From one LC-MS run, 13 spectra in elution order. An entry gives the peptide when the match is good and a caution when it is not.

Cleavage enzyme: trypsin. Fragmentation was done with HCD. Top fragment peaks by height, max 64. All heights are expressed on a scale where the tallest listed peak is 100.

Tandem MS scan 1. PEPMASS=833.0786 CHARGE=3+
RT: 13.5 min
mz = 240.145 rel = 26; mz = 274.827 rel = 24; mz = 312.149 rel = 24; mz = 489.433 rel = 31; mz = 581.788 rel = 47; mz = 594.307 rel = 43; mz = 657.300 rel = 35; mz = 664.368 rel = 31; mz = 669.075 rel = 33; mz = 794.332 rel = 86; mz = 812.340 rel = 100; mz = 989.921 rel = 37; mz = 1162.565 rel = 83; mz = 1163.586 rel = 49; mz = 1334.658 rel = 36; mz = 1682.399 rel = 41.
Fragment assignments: 581.788 -> y11²⁺, 594.307 -> y6, 1162.565 -> y11, 1334.658 -> b14
ID: ASSSTALRPSTSSTPSQQQSTSTAK isolated at M+1 (35%) / something else (65%)
Neutral mass: 2496.214 Da (M+1 peak)

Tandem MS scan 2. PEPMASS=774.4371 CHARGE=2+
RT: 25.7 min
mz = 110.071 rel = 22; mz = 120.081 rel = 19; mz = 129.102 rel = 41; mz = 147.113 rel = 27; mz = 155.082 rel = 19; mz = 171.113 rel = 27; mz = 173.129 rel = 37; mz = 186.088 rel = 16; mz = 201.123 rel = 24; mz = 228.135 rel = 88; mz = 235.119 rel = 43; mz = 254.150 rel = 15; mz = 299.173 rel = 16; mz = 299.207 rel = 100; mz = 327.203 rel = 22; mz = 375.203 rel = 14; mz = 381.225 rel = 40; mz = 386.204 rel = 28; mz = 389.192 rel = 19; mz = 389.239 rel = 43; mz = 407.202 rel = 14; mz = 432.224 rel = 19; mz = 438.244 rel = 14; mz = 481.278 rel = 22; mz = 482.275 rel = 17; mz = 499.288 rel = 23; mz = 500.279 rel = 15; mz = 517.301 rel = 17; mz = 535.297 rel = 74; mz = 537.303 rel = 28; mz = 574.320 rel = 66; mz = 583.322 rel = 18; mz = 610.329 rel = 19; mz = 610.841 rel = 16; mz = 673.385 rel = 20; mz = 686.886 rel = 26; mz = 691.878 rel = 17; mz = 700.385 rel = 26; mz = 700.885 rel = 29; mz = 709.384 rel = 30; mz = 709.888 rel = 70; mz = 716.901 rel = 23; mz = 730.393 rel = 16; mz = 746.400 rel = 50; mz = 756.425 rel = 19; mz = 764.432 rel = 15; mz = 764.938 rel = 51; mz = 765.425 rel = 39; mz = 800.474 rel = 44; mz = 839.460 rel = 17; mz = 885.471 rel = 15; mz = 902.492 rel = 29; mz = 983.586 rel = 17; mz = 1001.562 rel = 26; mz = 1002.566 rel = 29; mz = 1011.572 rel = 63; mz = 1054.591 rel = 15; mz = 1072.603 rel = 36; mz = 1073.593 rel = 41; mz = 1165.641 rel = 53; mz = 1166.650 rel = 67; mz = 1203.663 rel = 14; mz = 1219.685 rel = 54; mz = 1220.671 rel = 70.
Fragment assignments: 110.071 -> imm. H, 120.081 -> imm. F, 129.102 -> y1-H2O, 147.113 -> y1, 155.082 -> int. PG, 171.113 -> b2, 228.135 -> b3, 235.119 -> int. PH, 299.207 -> a4, 327.203 -> b4, 375.203 -> int. GVFA, 381.225 -> y3, 389.192 -> int. PGPH, 438.244 -> y4, 535.297 -> y5, 574.320 -> b12-H2O²⁺, 583.322 -> b12²⁺, 610.329 -> y11²⁺, 691.878 -> b14-NH3²⁺, 700.385 -> b14²⁺, 700.885 -> b14²⁺ iso1, 716.901 -> y14²⁺, 746.400 -> y7, 764.432 -> precursor-H2O²⁺, 764.938 -> precursor-H2O²⁺ iso1, 800.474 -> b8, 885.471 -> y8-NH3, 902.492 -> y8, 1001.562 -> y9, 1002.566 -> y9 iso1, 1011.572 -> b10, 1072.603 -> y10, 1165.641 -> b12, 1166.650 -> b12 iso1, 1219.685 -> y11
ID: LGGVFAVRPNPGPHK isolated at M+2 (99%)
Theoretical neutral mass: 1544.8576 Da
Neutral mass: 1546.860 Da (M+2 peak)

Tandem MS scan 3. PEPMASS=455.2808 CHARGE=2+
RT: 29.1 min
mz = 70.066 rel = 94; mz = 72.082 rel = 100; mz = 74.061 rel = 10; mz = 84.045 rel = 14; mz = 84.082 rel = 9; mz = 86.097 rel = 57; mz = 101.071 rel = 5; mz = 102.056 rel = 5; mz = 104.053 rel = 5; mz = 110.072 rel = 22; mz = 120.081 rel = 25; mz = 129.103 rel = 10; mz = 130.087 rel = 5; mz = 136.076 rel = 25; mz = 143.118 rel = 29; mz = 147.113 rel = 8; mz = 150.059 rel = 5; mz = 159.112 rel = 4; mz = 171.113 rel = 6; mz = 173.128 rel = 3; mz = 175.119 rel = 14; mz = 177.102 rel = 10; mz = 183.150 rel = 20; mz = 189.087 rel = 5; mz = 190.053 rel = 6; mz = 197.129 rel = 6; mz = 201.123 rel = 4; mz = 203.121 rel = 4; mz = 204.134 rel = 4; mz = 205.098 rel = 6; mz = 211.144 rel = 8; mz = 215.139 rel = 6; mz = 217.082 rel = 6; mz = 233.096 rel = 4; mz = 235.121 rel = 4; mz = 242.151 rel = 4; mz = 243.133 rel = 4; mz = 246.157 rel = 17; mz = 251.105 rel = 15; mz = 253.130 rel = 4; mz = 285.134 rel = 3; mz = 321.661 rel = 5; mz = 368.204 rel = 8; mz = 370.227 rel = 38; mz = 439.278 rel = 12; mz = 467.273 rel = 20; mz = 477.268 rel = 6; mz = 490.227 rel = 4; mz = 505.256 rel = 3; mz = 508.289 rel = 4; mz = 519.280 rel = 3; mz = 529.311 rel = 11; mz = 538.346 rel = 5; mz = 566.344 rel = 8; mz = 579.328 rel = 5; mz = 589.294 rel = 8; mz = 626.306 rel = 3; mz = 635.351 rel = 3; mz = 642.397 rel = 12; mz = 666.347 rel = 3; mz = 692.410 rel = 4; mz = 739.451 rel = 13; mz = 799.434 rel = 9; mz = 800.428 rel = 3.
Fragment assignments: 70.066 -> imm. P, 84.045 -> imm. E-H2O, 84.082 -> imm. K-NH3, 86.097 -> imm. L/I, 102.056 -> imm. E, 129.103 -> y1-H2O, 130.087 -> y1-NH3, 143.118 -> a2, 147.113 -> y1, 171.113 -> b2, 370.227 -> y6²⁺, 529.311 -> y4, 642.397 -> y5, 739.451 -> y6
ID: GLPLERPK (55%) / something else (45%)
Neutral mass: 908.547 Da

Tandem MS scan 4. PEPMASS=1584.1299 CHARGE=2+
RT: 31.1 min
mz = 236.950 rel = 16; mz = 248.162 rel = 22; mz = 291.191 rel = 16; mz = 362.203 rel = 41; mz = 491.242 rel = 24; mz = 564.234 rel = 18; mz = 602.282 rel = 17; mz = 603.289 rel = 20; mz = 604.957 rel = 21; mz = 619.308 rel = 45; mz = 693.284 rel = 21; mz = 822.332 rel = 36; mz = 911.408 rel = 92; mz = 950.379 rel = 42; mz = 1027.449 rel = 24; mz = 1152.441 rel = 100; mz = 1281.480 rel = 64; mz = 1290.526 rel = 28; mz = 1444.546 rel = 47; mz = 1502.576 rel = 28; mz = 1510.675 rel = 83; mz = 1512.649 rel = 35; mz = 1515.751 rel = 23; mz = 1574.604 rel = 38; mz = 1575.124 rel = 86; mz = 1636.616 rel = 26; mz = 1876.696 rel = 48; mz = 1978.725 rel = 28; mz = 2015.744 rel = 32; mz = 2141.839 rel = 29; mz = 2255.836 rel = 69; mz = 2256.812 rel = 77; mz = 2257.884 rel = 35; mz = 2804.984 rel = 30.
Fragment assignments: 248.162 -> y2, 362.203 -> y3, 491.242 -> y4, 564.234 -> b4, 602.282 -> y5-NH3, 603.289 -> y5-NH3 iso1, 619.308 -> y5, 693.284 -> b5, 822.332 -> b6, 911.408 -> y7, 950.379 -> b7, 1152.441 -> b9, 1281.480 -> b10, 1290.526 -> y10, 1444.546 -> b11, 1574.604 -> precursor-H2O²⁺, 1575.124 -> precursor-NH3²⁺, 1876.696 -> b15, 2255.836 -> b18
ID: YERDEEQSDEYSSEETYDYEQENTK isolated at M+1 (99%)
Theoretical neutral mass: 3165.2331 Da
Neutral mass: 3166.245 Da (M+1 peak)

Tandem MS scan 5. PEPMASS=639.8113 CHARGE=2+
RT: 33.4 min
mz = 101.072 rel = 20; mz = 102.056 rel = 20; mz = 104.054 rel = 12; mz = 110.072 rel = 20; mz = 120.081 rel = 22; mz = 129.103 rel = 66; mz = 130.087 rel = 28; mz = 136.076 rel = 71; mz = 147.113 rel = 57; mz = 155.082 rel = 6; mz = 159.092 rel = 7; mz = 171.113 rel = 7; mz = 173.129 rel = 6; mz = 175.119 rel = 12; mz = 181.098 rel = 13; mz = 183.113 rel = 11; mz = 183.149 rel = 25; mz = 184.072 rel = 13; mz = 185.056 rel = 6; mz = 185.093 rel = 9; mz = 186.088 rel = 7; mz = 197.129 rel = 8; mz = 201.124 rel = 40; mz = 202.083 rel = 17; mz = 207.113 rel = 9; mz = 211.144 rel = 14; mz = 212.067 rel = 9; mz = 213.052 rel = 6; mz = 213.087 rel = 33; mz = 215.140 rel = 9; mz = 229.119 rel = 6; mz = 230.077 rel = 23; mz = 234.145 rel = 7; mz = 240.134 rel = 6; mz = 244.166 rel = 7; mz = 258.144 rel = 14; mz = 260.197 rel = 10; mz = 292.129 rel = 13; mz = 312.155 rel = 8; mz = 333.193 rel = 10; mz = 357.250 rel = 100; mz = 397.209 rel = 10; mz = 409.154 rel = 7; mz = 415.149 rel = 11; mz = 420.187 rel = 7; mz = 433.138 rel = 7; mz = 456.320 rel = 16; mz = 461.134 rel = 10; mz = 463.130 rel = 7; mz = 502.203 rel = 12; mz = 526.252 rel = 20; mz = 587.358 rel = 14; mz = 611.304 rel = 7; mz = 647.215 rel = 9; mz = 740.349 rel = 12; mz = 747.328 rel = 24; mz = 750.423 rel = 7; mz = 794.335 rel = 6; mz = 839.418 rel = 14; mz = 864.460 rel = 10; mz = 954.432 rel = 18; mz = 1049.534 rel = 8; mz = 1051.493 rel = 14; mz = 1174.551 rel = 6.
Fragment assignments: 101.072 -> imm. Q, 104.054 -> imm. M, 129.103 -> y1-H2O, 130.087 -> y1-NH3, 136.076 -> imm. Y, 147.113 -> y1, 202.083 -> a2, 212.067 -> b2-H2O, 213.052 -> b2-NH3, 230.077 -> b2, 260.197 -> y2, 357.250 -> y3, 409.154 -> int. NYM, 456.320 -> y4, 587.358 -> y5, 750.423 -> y6, 864.460 -> y7
ID: NN[Deamidated]GQNYMVPIK (80%) / N[Deamidated]NGQNYMVPIK (15%)
These differ only in where the modification sits.
Neutral mass: 1277.608 Da

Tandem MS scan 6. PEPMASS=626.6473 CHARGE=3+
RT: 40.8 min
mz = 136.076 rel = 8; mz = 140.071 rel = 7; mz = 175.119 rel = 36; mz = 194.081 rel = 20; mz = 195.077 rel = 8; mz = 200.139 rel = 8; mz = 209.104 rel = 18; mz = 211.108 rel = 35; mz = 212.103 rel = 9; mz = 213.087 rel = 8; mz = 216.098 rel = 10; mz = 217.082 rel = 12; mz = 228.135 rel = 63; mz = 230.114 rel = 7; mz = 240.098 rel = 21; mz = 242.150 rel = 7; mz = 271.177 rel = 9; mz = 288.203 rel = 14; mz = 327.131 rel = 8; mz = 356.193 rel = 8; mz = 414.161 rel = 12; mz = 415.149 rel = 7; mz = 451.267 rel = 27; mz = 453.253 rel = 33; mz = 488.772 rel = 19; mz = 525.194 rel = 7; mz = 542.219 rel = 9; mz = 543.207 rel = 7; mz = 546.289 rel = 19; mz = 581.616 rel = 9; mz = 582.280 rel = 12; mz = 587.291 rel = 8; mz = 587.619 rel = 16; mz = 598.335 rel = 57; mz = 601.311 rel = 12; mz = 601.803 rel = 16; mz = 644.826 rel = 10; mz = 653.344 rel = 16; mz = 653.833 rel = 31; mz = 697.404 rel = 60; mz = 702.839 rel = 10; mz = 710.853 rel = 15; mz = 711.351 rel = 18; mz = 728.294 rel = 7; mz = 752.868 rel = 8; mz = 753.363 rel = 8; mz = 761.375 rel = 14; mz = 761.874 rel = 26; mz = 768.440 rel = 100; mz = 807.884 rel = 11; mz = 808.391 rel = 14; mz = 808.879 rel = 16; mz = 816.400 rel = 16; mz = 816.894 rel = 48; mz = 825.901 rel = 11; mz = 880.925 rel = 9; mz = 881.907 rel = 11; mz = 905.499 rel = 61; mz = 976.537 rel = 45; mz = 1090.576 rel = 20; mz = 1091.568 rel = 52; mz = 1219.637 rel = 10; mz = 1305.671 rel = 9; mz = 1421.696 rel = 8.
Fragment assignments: 136.076 -> imm. Y, 175.119 -> y1, 200.139 -> a2, 209.104 -> int. AH, 211.108 -> b2-NH3, 212.103 -> int. QT-H2O, 216.098 -> int. SQ, 217.082 -> int. TD, 228.135 -> b2, 230.114 -> int. QT, 271.177 -> y2-NH3, 288.203 -> y2, 356.193 -> b3, 451.267 -> y3, 453.253 -> y7²⁺, 488.772 -> y8²⁺, 546.289 -> y9²⁺, 598.335 -> y4, 601.803 -> y10-NH3²⁺, 644.826 -> y11-H2O²⁺, 653.833 -> y11²⁺, 697.404 -> y5, 702.839 -> y12-NH3²⁺, 711.351 -> y12²⁺, 752.868 -> y13-H2O²⁺, 753.363 -> y13-NH3²⁺, 761.874 -> y13²⁺, 768.440 -> y6, 816.894 -> y14-H2O²⁺, 825.901 -> y14²⁺, 880.925 -> y15-H2O²⁺, 905.499 -> y7, 976.537 -> y8, 1091.568 -> y9, 1219.637 -> y10, 1421.696 -> y12
ID: VQQTDSQN[Deamidated]AHAVFYLR (95%)
Theoretical neutral mass: 1876.9068 Da
Precursor error: +7.1 ppm
Neutral mass: 1876.920 Da

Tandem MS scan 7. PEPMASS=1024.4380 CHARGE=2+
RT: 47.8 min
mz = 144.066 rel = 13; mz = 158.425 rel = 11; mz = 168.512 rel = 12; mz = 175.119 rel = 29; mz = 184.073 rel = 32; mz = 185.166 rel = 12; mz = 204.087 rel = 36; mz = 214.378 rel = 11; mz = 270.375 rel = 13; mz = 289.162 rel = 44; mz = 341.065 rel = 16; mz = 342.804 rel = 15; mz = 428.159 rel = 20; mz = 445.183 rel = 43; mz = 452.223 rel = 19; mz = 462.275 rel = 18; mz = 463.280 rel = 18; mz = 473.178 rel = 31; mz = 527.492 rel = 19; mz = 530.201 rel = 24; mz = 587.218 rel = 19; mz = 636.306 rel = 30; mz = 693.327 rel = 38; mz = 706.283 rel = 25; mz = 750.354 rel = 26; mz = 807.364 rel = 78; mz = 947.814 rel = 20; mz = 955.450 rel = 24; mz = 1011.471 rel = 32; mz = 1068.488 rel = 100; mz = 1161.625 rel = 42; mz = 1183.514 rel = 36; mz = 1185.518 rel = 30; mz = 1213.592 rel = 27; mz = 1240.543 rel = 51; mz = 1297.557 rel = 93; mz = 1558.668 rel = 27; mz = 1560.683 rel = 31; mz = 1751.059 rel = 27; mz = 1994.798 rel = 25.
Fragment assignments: 175.119 -> y1, 289.162 -> y3, 452.223 -> y4, 473.178 -> b6-NH3, 530.201 -> b7-NH3, 587.218 -> b8-NH3, 636.306 -> y6, 693.327 -> y7, 750.354 -> y8, 1011.471 -> y11, 1068.488 -> y12, 1183.514 -> y13, 1240.543 -> y14, 1297.557 -> y15, 1558.668 -> y18
ID: GGFGGNGGFGGN[Deamidated]GGFGGGPSYGGR (99%)
Theoretical neutral mass: 2046.8569 Da
Precursor error: +2.2 ppm
Neutral mass: 2046.861 Da

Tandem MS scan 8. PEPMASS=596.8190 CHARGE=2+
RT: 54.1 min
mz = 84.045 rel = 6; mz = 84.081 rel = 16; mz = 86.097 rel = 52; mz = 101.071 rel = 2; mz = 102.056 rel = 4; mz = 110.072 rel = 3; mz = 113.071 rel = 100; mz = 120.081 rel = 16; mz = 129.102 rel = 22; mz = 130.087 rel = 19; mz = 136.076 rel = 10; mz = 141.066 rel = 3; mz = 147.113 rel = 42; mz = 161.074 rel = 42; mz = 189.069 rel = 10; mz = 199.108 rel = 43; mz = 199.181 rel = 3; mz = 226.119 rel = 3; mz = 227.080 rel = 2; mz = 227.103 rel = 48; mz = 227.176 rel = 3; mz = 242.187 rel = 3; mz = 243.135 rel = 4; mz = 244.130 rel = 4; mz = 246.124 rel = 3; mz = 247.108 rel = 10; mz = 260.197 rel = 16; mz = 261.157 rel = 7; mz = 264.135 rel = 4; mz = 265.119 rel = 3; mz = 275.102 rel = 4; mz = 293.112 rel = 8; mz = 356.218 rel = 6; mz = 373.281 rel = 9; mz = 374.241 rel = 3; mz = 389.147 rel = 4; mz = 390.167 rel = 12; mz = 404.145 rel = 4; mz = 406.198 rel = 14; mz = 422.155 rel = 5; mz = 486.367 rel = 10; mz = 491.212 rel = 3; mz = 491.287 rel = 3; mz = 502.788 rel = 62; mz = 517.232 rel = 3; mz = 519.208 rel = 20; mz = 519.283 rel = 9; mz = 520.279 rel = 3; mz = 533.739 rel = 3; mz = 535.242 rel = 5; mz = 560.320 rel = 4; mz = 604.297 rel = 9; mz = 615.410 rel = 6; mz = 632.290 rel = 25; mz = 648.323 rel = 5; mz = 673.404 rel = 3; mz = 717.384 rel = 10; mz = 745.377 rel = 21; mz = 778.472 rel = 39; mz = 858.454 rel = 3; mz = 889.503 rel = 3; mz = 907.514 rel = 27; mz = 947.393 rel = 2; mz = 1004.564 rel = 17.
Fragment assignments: 84.045 -> imm. E-H2O, 84.081 -> imm. K-NH3, 86.097 -> imm. L/I, 102.056 -> imm. E, 129.102 -> y1-H2O, 130.087 -> y1-NH3, 136.076 -> imm. Y, 147.113 -> y1, 161.074 -> a2, 189.069 -> b2, 199.108 -> int. PE-CO, 199.181 -> int. LL-CO, 227.103 -> int. PE, 227.176 -> int. LL, 242.187 -> y2-H2O, 243.135 -> int. EL, 260.197 -> y2, 265.119 -> int. EY-CO, 275.102 -> int. EY-H2O, 293.112 -> int. EY, 356.218 -> int. ELL, 373.281 -> y3, 390.167 -> int. PEY, 404.145 -> int. EYE-H2O, 406.198 -> int. YEL, 422.155 -> int. EYE, 486.367 -> y4, 502.788 -> y8²⁺, 519.208 -> int. PEYE, 519.283 -> int. YELL, 535.242 -> int. EYEL, 615.410 -> y5, 632.290 -> int. PEYEL, 745.377 -> int. PEYELL, 778.472 -> y6, 889.503 -> y7-H2O, 907.514 -> y7, 1004.564 -> y8
ID: GMPEYELLIK (99%)
Theoretical neutral mass: 1191.6209 Da
Precursor error: +2.1 ppm
Neutral mass: 1191.623 Da

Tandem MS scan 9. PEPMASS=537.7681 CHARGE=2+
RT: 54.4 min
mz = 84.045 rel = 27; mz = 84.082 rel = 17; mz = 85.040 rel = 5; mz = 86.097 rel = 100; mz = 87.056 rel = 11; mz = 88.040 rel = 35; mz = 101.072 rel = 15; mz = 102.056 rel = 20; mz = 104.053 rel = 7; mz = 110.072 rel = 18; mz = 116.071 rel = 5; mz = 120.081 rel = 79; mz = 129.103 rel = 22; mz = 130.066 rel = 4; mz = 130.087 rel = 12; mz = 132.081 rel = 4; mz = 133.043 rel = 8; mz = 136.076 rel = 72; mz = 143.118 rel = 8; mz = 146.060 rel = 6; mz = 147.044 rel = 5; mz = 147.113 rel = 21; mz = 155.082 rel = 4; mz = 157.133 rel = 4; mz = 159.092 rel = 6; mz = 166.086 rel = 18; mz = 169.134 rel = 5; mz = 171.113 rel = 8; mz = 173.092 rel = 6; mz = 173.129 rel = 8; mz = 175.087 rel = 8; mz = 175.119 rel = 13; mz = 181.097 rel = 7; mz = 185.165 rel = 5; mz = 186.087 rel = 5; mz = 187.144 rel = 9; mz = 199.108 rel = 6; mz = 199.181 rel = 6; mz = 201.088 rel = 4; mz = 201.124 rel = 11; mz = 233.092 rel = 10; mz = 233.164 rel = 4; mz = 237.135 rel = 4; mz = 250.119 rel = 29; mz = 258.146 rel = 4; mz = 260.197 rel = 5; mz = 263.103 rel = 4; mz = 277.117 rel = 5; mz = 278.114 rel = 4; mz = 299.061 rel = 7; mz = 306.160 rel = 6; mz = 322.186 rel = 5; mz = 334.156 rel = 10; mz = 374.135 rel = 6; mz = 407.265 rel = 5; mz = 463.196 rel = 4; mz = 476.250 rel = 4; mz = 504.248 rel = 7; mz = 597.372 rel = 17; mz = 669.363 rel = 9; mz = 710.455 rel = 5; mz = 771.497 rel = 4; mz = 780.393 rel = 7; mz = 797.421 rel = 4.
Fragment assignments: 84.045 -> imm. Q-NH3, 84.082 -> imm. K-NH3, 86.097 -> imm. L/I, 87.056 -> a1, 88.040 -> imm. D, 101.072 -> imm. Q, 120.081 -> imm. F, 129.103 -> y1-H2O, 130.087 -> y1-NH3, 136.076 -> imm. Y, 147.113 -> y1, 250.119 -> a2, 260.197 -> y2, 263.103 -> int. FD, 278.114 -> b2, 407.265 -> y3, 669.363 -> y5, 780.393 -> y6-NH3, 797.421 -> y6
ID: NYQFDFLK (70%) / something else (30%)
Neutral mass: 1073.522 Da

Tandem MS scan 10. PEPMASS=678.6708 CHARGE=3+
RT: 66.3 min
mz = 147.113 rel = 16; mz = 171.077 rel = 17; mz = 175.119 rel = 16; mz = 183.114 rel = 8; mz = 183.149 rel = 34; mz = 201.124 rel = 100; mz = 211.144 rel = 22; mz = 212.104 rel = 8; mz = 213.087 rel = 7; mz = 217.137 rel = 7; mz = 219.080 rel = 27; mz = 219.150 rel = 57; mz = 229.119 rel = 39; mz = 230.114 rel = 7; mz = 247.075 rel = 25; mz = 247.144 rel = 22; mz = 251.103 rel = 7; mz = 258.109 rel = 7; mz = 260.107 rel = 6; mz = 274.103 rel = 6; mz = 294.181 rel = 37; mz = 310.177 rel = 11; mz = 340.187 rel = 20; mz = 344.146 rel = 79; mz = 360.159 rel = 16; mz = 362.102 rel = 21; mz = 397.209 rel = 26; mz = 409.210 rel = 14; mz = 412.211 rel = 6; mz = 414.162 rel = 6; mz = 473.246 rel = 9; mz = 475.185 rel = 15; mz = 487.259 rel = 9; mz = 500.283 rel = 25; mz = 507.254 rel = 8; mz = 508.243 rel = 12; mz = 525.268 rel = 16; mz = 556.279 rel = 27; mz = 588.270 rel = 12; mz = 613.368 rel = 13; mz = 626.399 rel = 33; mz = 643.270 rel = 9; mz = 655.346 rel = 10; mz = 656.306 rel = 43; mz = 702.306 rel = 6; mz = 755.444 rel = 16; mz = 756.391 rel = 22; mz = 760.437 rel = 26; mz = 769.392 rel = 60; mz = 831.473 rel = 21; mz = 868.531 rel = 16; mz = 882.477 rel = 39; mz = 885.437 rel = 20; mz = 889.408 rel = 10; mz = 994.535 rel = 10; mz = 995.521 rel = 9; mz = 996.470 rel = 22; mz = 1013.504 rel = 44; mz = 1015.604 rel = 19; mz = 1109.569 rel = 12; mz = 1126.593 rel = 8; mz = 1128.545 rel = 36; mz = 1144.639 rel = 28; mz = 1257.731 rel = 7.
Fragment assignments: 147.113 -> y1, 219.150 -> a2, 247.144 -> b2, 274.103 -> int. SAD, 294.181 -> y2, 409.210 -> y3, 507.254 -> y8²⁺, 556.279 -> y4, 655.346 -> y5, 756.391 -> y6, 885.437 -> y7, 889.408 -> b9-H2O, 996.470 -> y8-NH3, 1013.504 -> y8
ID: FVSADGTQTIQETVFDFK isolated at M+1 (99%)
Theoretical neutral mass: 2031.9789 Da
Neutral mass: 2032.991 Da (M+1 peak)

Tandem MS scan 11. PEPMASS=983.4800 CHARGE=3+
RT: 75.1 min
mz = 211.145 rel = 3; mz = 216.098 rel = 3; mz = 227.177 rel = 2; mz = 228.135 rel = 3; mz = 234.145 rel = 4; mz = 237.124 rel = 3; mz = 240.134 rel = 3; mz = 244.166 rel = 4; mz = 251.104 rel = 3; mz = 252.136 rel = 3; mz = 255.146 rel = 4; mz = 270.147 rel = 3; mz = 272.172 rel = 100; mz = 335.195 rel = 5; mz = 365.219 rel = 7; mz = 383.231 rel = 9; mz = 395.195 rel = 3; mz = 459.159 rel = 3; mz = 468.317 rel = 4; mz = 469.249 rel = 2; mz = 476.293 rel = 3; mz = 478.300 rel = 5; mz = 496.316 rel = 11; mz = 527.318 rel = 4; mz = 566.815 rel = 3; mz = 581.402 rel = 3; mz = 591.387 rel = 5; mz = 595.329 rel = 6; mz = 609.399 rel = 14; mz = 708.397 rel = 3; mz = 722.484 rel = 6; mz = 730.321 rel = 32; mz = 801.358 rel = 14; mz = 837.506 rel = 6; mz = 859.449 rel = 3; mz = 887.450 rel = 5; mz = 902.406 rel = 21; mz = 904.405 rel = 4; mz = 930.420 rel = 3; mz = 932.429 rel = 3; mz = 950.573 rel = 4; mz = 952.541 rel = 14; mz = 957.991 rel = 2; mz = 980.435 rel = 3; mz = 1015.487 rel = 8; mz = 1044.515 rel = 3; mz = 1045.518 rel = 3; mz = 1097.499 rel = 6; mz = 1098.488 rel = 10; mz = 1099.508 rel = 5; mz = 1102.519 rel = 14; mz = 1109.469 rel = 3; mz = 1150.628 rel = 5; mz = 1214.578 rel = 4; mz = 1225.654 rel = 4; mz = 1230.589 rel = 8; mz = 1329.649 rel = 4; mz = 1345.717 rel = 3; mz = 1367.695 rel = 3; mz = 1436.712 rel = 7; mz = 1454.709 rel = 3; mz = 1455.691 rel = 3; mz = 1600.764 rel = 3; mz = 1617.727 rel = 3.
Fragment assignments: 211.145 -> b2, 216.098 -> int. QS, 227.177 -> int. II, 228.135 -> int. VQ, 251.104 -> int. SY, 252.136 -> int. PAT-H2O, 255.146 -> y2-NH3, 270.147 -> int. PAT, 272.172 -> y2, 365.219 -> b4-H2O, 383.231 -> b4, 459.159 -> int. PMDD, 468.317 -> a5, 478.300 -> b5-H2O, 496.316 -> b5, 581.402 -> a6, 591.387 -> b6-H2O, 609.399 -> b6, 722.484 -> b7, 730.321 -> y6, 801.358 -> y7, 837.506 -> b8, 902.406 -> y8, 952.541 -> b9, 1015.487 -> y9, 1102.519 -> y10, 1150.628 -> b11, 1230.589 -> y11, 1329.649 -> y12, 1367.695 -> b13, 1436.712 -> b14-H2O, 1454.709 -> b14
ID: LPATIILDDPTGC[Carbamidomethyl]SYVQSLTAPMDDPR isolated at M+2 (99%)
Theoretical neutral mass: 2945.4151 Da
Neutral mass: 2947.418 Da (M+2 peak)

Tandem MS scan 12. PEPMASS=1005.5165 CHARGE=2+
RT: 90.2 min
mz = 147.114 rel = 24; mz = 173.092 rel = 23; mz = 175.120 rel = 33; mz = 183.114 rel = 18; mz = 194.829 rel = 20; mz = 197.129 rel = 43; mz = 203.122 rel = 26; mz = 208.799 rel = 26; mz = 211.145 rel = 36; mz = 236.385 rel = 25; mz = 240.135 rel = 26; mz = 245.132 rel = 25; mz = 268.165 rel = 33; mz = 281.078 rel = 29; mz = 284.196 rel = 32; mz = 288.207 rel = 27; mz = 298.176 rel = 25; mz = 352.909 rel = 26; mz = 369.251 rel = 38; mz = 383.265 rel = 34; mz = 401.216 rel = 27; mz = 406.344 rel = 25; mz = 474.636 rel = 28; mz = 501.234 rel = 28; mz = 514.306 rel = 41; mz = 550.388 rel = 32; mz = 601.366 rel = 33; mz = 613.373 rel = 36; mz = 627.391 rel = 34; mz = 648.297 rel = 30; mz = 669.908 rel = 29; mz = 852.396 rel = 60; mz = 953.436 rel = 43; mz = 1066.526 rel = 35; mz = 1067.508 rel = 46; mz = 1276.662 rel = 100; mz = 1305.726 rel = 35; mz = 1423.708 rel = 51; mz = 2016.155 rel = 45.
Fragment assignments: 147.114 -> y1, 173.092 -> b2, 268.165 -> b3-H2O, 501.234 -> y4, 648.297 -> y5, 852.396 -> y7, 953.436 -> y8, 1066.526 -> y9, 1276.662 -> y11, 1423.708 -> y12
ID: ATITAEFPILTGFFQN[Ammonia-loss]EK (50%) / ATITAEFPILTGFFQ[Ammonia-loss]NEK (20%) / something else (30%)
These differ only in where the modification sits.
Neutral mass: 2009.018 Da

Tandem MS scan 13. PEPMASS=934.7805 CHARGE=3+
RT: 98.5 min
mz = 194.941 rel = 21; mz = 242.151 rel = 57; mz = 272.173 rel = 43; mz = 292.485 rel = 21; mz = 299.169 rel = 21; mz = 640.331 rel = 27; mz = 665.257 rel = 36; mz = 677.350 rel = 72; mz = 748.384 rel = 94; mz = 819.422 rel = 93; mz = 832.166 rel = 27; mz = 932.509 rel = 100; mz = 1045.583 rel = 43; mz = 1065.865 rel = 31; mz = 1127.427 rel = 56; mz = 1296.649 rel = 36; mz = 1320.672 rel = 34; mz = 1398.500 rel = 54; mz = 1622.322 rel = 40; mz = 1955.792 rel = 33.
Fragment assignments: 242.151 -> int. IQ, 677.350 -> y6, 748.384 -> y7, 819.422 -> y8, 932.509 -> y9, 1045.583 -> y10, 1127.427 -> b9
ID: LPMMYDTDC[Carbamidomethyl]MASVIQLLAADSQSLK isolated at M+1 (90%)
Theoretical neutral mass: 2800.3155 Da
Neutral mass: 2801.320 Da (M+1 peak)